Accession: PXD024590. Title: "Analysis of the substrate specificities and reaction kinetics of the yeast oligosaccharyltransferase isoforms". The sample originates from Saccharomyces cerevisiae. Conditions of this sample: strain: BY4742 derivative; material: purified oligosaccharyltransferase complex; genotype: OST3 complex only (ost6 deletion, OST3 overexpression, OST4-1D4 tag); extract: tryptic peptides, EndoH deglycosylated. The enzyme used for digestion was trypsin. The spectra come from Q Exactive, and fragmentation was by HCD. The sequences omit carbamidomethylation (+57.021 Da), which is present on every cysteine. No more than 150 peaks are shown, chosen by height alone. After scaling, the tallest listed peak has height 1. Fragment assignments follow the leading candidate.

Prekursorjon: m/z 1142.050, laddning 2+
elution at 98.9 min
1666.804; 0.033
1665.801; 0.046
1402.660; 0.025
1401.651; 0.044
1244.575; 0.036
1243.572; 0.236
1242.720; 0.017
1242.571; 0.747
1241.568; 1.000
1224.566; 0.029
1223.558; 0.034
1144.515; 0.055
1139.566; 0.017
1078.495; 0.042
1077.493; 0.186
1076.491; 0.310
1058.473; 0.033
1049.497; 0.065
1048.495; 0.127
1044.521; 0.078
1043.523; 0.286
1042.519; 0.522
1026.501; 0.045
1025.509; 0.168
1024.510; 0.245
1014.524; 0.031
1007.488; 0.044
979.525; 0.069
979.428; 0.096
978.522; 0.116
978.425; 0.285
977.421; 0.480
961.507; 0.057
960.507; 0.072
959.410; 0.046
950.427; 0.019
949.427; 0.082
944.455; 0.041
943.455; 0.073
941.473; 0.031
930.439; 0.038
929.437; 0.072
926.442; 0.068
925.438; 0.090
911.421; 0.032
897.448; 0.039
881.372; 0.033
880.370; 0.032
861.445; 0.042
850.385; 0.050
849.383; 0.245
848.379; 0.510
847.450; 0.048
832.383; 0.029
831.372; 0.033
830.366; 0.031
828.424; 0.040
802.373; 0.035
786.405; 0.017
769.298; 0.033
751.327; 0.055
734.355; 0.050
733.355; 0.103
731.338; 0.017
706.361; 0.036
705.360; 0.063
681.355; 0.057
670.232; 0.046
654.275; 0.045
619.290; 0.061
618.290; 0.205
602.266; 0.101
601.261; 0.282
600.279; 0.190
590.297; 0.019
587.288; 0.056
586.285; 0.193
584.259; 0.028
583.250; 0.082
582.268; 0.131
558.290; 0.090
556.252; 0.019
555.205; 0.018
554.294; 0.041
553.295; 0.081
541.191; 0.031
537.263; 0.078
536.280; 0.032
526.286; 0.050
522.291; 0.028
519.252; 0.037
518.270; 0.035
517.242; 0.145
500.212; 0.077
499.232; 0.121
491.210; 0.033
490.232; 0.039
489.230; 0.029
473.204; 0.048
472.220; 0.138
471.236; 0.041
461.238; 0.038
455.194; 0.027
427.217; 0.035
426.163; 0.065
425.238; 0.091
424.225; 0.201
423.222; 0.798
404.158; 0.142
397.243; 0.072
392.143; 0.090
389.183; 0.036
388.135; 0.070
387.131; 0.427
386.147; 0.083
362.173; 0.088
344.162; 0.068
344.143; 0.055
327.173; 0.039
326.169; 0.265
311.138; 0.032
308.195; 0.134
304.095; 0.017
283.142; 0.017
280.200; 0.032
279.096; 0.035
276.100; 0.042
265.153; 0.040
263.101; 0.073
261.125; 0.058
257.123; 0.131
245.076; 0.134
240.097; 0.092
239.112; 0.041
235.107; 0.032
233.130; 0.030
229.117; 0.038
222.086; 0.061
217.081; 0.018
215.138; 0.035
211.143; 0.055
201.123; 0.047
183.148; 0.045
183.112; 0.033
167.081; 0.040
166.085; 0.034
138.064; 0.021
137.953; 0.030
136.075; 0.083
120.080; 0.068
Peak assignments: y1 +F 166.085 | y2 +V 265.153 | y9 1144.515 | y10 +P 1241.568 | y14 1665.801 | b2 +QQ 257.123 | b3 +M[Oxidation] 404.158 | b4 +I 517.242 | b5 +T 618.290 | b7 +PL 828.424 | b8 +D 943.455 | b9 +V 1042.519 | b10 +P 1139.566 | y4-18 491.210 | y10-18 1223.558 | b2-18 239.112 | b2-17 240.097 | b3-18 386.147 | b3-17 387.131 | b4-18 499.232 | b4-17 500.212 | b5-64 554.294 | b5-18 600.279 | b5-17 601.261 | b8-18 925.438 | b9-64 978.522 | b9-18 1024.510 | a5 590.297 | a9 1014.524 | int PPL 308.195 | int PLD 326.169 | int DEV 344.143 | int M[Oxidation]IT-18 344.162 | int M[Oxidation]IT 362.173 | int QM[Oxidation]I 389.183 | int FDE 392.143 | int PPLD 423.222 | int PLDV 425.238 | int DYF 426.163 | int TPLD 427.217 | int PLDY 489.230 | int QM[Oxidation]IT 490.232 | int PLDVP 522.291 | int DYFD 541.191 | int YFDE 555.205 | int PPLDY 586.285 | int PPLDYF 733.355 | int PLDYFD 751.327 | imm(F) 120.080 | imm(Y) 136.075 | int PLD 13C 327.173 | b3-17 13C 388.135 | int PPLD 13C 424.225 | int PPLDY 13C 587.288 | b5-17 13C 602.266 | b5 13C 619.290 | int PPLDYF 13C 734.355 | b8-18 13C 926.442 | b8 13C 944.455 | b9-64 13C 979.525 | b9-18 13C 1025.509 | b9 13C 1043.523 | b9 13C2 1044.521 | y10-18 13C 1224.566 | y10 13C 1242.571 | y10 13C2 1243.572 | y10 13C3 1244.575 | y14 13C 1666.804
Possible peptides:
1. QQM[Oxidation]ITPLDVPPLDYFDEVF [almost certain, 99%]
Modifications: oxidation on M3
Elemental formula: C106H155N21O33S
Calculated monoisotopic mass: 2282.0817 Da
Explained intensity: 62%
Bonds covered: 10 of 18
Organism: Saccharomyces cerevisiae
Measured neutral mass: 2282.085 Da
Termini: one end was not made by the enzyme